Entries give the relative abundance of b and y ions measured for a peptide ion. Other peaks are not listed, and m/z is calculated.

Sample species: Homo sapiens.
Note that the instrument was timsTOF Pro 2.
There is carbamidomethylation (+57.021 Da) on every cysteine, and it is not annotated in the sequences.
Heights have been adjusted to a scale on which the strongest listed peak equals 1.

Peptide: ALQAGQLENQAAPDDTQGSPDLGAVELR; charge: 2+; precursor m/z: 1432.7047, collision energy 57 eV
441.246 | 1.00 <b5+>
288.203 | 0.91 <y2+>
516.314 | 0.91 <y4+>
969.536 | 0.84 <y9+>
757.457 | 0.74 <y7+>
1195.607 | 0.74 <b12+>
587.351 | 0.66 <y5+>
811.431 | 0.66 <b8+>
1053.532 | 0.65 <b10+>
682.388 | 0.63 <b7+>
644.373 | 0.60 <y6+>
1056.568 | 0.55 <y10+>
1241.648 | 0.54 <y12+>
417.246 | 0.52 <y3+>
1342.696 | 0.35 <y13+>
1669.803 | 0.35 <y16+>
1124.569 | 0.20 <b11+>
1113.590 | 0.08 <y11+>

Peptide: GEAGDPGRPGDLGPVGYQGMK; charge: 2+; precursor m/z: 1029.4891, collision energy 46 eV
1318.646 | 1.00 <y13+>
430.157 | 0.90 <b5+>
463.233 | 0.77 <y4+>
683.318 | 0.74 <y6+>
740.332 | 0.61 <b8+>
1049.545 | 0.45 <y10+>
1009.433 | 0.43 <b11+>
1628.821 | 0.29 <y16+>

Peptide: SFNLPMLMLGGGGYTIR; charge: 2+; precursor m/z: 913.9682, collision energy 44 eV
349.151 | 1.00 <b3+>
893.484 | 0.76 <y9+>
1024.524 | 0.64 <y10+>
780.400 | 0.60 <y8+>
1365.702 | 0.54 <y13+>
1137.609 | 0.52 <y11+>
690.328 | 0.50 <b6+>
803.412 | 0.50 <b7+>
666.357 | 0.43 <y6+>
609.336 | 0.37 <y5+>
1275.622 | 0.36 <b13+>
723.378 | 0.34 <y7+>
389.251 | 0.32 <y3+>
462.235 | 0.30 <b4+>
1268.649 | 0.29 <y12+>
288.203 | 0.29 <y2+>
1218.601 | 0.19 <b12+>
934.453 | 0.17 <b8+>
1104.558 | 0.16 <b10+>
1047.537 | 0.16 <b9+>
559.287 | 0.13 <b5+>

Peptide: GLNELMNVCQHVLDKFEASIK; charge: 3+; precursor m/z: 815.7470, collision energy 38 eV
1016.521 | 1.00 <y17++>
1150.064 | 0.90 <b20++>
285.156 | 0.77 <b3+>
1138.064 | 0.70 <y19++>
527.282 | 0.68 <b5+>
414.198 | 0.67 <b4+>
894.459 | 0.64 <y15++>
959.979 | 0.63 <y16++>
937.499 | 0.59 <y8+>
694.377 | 0.35 <y6+>
1050.583 | 0.22 <y9+>
822.472 | 0.20 <y7+>